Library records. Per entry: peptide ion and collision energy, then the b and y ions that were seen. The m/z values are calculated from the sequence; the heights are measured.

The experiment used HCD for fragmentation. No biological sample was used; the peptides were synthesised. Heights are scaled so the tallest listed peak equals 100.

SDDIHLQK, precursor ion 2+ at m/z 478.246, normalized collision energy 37
```text
147.1128	68 (y1);
203.0663	100 (b2);
263.1608	20 (y4^2);
275.1714	37 (y2);
318.0932	96 (b3);
319.7029	8 (y5^2);
377.2163	4 (y6^2);
388.2554	59 (y3);
431.1772	3 (b4);
434.7298	8 (y7^2);
525.3143	73 (y4);
568.2361	49 (b5);
638.3984	22 (y5);
681.3203	15 (b6);
753.4254	24 (y6);
868.4523	9 (y7)
```

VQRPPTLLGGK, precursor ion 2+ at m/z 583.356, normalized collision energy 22
```text
147.1128	28 (y1);
204.1343	46 (y2);
228.1343	17 (b2);
261.1557	100 (y3);
374.2398	39 (y4);
384.2354	96 (b3);
396.7400	6 (b7^2);
453.2820	10 (b8^2);
469.7927	12 (y9^2);
481.7927	9 (b9^2);
487.3239	10 (y5);
510.3035	19 (b10^2);
533.8220	20 (y10^2);
679.3886	18 (b6);
782.4771	84 (y8);
792.4727	46 (b7);
905.5567	88 (b8);
938.5782	19 (y9);
962.5782	43 (b9);
1019.5997	37 (b10)
```

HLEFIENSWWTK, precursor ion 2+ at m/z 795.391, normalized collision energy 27
```text
147.1128	9 (y1);
248.1605	24 (y2);
251.1503	100 (b2);
380.1928	21 (b3);
434.2398	21 (y3);
485.7351	1 (b8^2);
527.2612	15 (b4);
578.7747	1 (b9^2);
620.3191	7 (y4);
640.3453	15 (b5);
671.8144	2 (b10^2);
707.3511	6 (y5);
722.3383	2 (b11^2);
726.8615	1 (y11^2);
769.3879	10 (b6);
821.3940	13 (y6);
883.4308	5 (b7);
950.4366	22 (y7);
970.4629	12 (b8);
1063.5208	17 (y8);
1156.5422	15 (b9);
1210.5891	33 (y9);
1339.6317	87 (y10);
1342.6215	10 (b10);
1443.6692	4 (b11);
1452.7158	23 (y11)
```